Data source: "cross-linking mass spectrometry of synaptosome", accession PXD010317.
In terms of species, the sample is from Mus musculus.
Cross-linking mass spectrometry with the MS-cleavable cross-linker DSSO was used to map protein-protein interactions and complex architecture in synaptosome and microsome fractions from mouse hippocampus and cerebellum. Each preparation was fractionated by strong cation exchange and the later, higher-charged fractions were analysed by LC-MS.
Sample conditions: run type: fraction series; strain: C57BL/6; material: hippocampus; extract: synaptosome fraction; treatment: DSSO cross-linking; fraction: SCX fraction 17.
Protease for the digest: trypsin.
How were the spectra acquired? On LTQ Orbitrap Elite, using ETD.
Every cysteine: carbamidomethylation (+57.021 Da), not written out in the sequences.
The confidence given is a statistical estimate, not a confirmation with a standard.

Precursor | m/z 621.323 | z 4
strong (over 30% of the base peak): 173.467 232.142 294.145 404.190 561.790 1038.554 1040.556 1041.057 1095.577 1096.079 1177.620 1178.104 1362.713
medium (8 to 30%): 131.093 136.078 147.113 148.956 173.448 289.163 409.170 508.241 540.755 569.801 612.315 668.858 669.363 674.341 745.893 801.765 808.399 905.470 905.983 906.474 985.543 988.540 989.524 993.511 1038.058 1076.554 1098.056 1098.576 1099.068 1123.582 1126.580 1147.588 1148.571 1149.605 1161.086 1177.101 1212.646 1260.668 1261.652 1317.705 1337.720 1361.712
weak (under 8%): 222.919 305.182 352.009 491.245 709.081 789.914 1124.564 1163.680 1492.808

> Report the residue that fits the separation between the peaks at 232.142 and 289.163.
The gap comes to 57.021. The residue that fits is glycine (G), residue mass 57.021.

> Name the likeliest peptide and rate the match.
{"FEDVWIVSGPLTLPHTRNDGTK": "99%"}

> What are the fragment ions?
- 147.113: y1
- 305.182: y3
- 131.093: z1
- 232.142: z2
- 289.163: z3
- 404.190: z4
- 674.341: z6
- 561.790: z10++
- 612.315: z11++
- 668.858: z12++
- 745.893: z14++
- 988.540: z18++
- 1038.058: z19++
- 1095.577: z20++
- 294.145: c2
- 409.170: c3
- 508.241: c4
- 906.474: c7
- 993.511: c8
- 1147.588: c10
- 1260.668: c11
- 1361.712: c12
- 905.470: c16++
- 1040.556: c18++
- 1098.056: c19++
- 1126.580: c20++
- 1177.101: c21++
- 1123.582: z10+H
- 1337.720: z12+H
- 669.363: z12++ 13C
- 1038.554: z19++ 13C
- 1041.057: c18++ 13C
- 1096.079: z20++ 13C
- 1362.713: c12 13C

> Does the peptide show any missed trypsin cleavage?
The chain stayed uncut after R17, which makes 1.